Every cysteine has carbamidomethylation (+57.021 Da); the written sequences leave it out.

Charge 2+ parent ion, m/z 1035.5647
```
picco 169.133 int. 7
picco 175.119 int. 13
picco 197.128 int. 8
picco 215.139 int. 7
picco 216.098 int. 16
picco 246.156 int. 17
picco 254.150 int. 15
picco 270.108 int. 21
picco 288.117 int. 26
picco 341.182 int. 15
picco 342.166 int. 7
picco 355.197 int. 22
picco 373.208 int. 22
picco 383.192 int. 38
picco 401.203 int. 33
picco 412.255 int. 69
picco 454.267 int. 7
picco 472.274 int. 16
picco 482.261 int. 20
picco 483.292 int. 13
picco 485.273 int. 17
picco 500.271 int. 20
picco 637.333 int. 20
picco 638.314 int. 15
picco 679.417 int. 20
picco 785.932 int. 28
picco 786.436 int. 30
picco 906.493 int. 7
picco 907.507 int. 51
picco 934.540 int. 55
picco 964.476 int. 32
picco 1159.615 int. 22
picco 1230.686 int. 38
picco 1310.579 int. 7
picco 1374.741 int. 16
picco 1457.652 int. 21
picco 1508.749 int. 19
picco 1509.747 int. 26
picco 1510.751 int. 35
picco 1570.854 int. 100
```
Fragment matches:
m/z 412.255: y4
m/z 483.292: y5 +A
m/z 679.417: y7 +PV
m/z 934.540: y10 +PAS
m/z 1230.686: y13 +PAQ
m/z 1374.741: y15 +GS
m/z 1570.854: y17 +PV
m/z 785.932: y17 2+
m/z 288.117: b3 +EGT
m/z 401.203: b4 +L
m/z 500.271: b5 +V
m/z 270.108: b3-H2O
m/z 383.192: b4-H2O
m/z 482.261: b5-H2O
m/z 373.208: a4
m/z 472.274: a5
m/z 169.133: int. VP-CO
m/z 197.128: int. VP
m/z 215.139: int. TL
m/z 254.150: int. PVG
m/z 341.182: int. PVGS
m/z 355.197: int. ASPV
m/z 786.436: y17 2+ 13C
Shortlist:
1. EGTLVPVGSPAQPASPVAPPAK: 90%
PTMs: none; Elemental formula: C93H152N24O29; Precursor error: -0.4 ppm; Cleavages seen: 9 of 21; From protein: non-specific serine/threonine protein kinase (pkn1, Q1D3L4); Protein positions: 401-422; Protein's organism: Myxococcus xanthus; Neutral mass: 2069.115 Da; Order taken from the database: E1-T3, P6-V7, G8-S9, P10-Q12, P13-S15, P16-V17, P19-K22

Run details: In terms of species, the sample is from Myxococcus xanthus DK 1622. Recorded for this sample: strain: DK1622 derivative. Proteins were cut into peptides with trypsin. Measured on Q Exactive.